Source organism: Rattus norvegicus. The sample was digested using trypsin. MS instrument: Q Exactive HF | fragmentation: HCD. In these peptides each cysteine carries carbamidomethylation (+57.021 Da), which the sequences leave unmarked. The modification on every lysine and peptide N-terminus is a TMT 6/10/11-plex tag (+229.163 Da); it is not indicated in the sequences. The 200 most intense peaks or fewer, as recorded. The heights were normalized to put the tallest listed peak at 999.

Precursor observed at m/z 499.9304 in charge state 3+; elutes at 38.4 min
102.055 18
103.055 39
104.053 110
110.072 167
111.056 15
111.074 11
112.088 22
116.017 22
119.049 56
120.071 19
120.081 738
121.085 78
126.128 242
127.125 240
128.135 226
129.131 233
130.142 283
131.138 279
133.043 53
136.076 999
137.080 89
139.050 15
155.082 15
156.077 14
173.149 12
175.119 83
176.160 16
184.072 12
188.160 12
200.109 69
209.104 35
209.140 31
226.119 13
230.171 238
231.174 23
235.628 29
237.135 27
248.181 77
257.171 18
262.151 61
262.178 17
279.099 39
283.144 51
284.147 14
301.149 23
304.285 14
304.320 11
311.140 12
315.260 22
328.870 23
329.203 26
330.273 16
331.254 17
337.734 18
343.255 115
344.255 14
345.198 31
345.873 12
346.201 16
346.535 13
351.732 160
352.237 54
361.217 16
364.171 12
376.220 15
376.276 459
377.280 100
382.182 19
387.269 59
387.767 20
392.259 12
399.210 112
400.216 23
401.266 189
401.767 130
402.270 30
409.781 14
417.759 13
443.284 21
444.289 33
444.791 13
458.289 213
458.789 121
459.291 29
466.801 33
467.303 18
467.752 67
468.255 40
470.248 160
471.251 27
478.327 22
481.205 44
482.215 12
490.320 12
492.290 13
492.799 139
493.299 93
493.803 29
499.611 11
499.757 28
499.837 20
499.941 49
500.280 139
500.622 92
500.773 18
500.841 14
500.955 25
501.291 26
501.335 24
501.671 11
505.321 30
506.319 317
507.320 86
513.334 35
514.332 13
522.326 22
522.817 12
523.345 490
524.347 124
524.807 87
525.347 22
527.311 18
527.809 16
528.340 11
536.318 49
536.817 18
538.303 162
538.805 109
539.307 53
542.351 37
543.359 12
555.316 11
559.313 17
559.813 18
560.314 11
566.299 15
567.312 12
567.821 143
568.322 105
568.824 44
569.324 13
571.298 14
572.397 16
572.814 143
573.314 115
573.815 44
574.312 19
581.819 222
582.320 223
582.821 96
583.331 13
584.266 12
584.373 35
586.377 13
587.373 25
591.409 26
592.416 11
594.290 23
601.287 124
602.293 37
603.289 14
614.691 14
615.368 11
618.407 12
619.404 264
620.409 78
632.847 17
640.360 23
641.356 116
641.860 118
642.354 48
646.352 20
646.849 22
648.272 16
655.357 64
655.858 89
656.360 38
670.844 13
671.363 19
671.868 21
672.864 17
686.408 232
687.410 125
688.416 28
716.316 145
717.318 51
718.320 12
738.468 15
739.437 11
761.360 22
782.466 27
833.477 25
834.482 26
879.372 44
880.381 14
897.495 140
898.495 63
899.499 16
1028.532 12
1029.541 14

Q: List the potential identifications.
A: LYLYDMAHSR - secure

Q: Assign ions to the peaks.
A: 175.119 y1 +R, 262.151 y2 +S, 399.210 y3 +H, 200.109 y3(2+), 470.248 y4 +A, 235.628 y4(2+), 601.287 y5 +M, 301.149 y5(2+), 716.316 y6 +D, 879.372 y7 +Y, 343.255 b1 +L, 506.319 b2 +Y, 619.404 b3 +L, 782.466 b4 +Y, 897.495 b5 +D, 1028.532 b6 +M, 382.182 y3-NH3, 584.266 y5-NH3, 315.260 a1, 478.327 a2, 591.409 a3, 104.053 immonium M, 110.072 immonium H, 112.088 immonium R-NH3, 136.076 immonium Y, 230.171 cleaved tag, 126.128 tag reporter, 127.125 tag reporter, 128.135 tag reporter, 129.131 tag reporter, 130.142 tag reporter, 131.138 tag reporter, 111.074 immonium H M+1, 137.080 immonium Y M+1, 231.174 cleaved tag M+1, 344.255 b1 M+1, 400.216 y3 M+1, 471.251 y4 M+1, 507.320 b2 M+1, 592.416 a3 M+1, 602.293 y5 M+1, 620.409 b3 M+1, 717.318 y6 M+1, 718.320 y6 M+2, 880.381 y7 M+1, 898.495 b5 M+1, 899.499 b5 M+2, 1029.541 b6 M+1

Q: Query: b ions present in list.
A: b1, b2, b3, b4, b5 and b6.